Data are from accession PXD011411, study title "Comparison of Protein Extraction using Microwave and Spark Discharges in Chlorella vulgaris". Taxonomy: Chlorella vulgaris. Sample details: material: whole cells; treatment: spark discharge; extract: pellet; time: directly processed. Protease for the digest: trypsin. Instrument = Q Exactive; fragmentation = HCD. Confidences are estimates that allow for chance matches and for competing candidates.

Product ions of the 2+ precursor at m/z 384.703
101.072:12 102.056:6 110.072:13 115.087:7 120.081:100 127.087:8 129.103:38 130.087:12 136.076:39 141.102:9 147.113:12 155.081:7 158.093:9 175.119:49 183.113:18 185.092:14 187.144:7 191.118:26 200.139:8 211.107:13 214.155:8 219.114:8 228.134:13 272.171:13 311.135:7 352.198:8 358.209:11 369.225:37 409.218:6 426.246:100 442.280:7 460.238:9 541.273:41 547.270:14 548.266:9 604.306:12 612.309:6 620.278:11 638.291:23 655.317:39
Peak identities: {"175.119": "y1 +R", "272.171": "y2 +P", "369.225": "y3 +P", "426.246": "y4 +G", "541.273": "y5 +D", "655.317": "y6 +N", "228.134": "b2 +LN", "158.093": "y1-17", "352.198": "y3-17", "409.218": "y4-17", "638.291": "y6-17", "211.107": "b2-17", "200.139": "a2", "127.087": "GP-28 internal", "155.081": "GP internal"}
Top hit: LNDGPPR [99%]
Chemical formula: C32H53N11O11
Monoisotopic mass: 767.3926 Da
Matched intensity: 47%
Backbone bonds with an ion: 6 of 6
Neutral mass: 767.391 Da
Residues the ladder does not order: none